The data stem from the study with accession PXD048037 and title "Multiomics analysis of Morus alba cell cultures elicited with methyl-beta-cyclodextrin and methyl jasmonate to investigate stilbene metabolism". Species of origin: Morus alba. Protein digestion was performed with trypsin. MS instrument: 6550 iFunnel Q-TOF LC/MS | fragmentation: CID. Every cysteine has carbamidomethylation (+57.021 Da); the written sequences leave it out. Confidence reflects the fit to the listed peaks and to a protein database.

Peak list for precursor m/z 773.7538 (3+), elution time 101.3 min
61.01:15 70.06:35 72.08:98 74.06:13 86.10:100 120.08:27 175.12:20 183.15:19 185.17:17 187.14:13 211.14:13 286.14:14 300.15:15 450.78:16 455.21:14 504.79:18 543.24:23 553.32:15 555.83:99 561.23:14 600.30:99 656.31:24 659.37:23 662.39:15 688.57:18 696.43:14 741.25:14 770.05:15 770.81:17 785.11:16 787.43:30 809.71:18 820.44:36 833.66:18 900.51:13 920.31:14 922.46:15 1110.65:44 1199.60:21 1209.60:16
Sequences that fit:
1) GDLGAELPIEDVPLLQEEIIR (confidence 90%)
Formula: C103H171N25O35
Theoretical neutral mass: 2318.2369 Da
Explained intensity: 50%
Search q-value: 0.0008
From protein: Pyruvate kinase (L484_023313, W9RWF7)
Location: 343-363
Measured neutral mass: 2318.240 Da
Stretches of unproven order: G1-L3, G4-E6, L7-V12, P13-L14, E17-I20
Ions assigned: Imm-P at 70.06; Imm-V at 72.08; Imm-L/I at 86.10; y1 at 175.12; int. LP at 211.14; b3 at 286.14; int. PIED at 455.21; b6 at 543.24; y9++ at 555.83; y5 at 659.37; y6 at 787.43; y7 at 900.51; y9 at 1110.65; b12 at 1209.60